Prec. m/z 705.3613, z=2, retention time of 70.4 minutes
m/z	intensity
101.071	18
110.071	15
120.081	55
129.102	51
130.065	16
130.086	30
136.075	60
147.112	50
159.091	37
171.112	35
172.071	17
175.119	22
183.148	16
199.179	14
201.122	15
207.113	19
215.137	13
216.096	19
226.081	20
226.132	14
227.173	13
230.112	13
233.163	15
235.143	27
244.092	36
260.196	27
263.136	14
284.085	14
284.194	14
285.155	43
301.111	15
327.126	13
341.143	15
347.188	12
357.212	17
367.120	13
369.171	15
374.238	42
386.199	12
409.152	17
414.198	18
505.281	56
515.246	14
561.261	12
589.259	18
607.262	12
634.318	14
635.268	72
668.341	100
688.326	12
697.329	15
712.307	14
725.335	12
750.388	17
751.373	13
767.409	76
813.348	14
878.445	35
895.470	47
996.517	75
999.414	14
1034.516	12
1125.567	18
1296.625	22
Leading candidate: LGNETQVYMNLK
Conf.: secure, 99%
Modified residues: none | Calculated mass: 1408.7021 Da | Error: +4.3 ppm | Bonds covered: 11 of 11 | Protein match: Maltose/maltodextrin import ATP-binding protein MalK (malK, Q9KL04) | Protein positions: 308-319 | Order taken from the database: none
Ions assigned:
* 101.07 = Q immonium
* 129.10 = y1-H2O
* 130.09 = y1-NH3
* 136.08 = Y immonium
* 147.11 = y1
* 171.11 = b2
* 172.07 = internal GN
* 216.10 = internal NE-CO
* 226.08 = internal NE-H2O
* 230.11 = internal TQ
* 244.09 = internal NE
* 260.20 = y2
* 285.16 = b3
* 357.21 = y3-NH3
* 374.24 = y3
* 409.15 = internal YMN
* 414.20 = b4
* 505.28 = y4
* 515.25 = b5
* 668.34 = y5
* 750.39 = y6-NH3
* 767.41 = y6
* 878.45 = y7-NH3
* 895.47 = y7
* 996.52 = y8
* 1125.57 = y9
* 1296.63 = y11

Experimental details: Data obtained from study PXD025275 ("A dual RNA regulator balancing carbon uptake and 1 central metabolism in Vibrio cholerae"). Species sampled: Vibrio cholerae O1 biovar El Tor str. N16961. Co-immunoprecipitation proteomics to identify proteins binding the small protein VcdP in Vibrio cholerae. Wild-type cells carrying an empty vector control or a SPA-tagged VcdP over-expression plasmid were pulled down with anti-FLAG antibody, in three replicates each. Conditions of this sample: material: cell lysate immunoprecipitate; genotype: wild type with empty vector control; treatment: anti-FLAG pull-down; medium: LB; time: mid-log phase. Proteins were digested with trypsin. Fragmentation: HCD; instrument: Q Exactive Plus.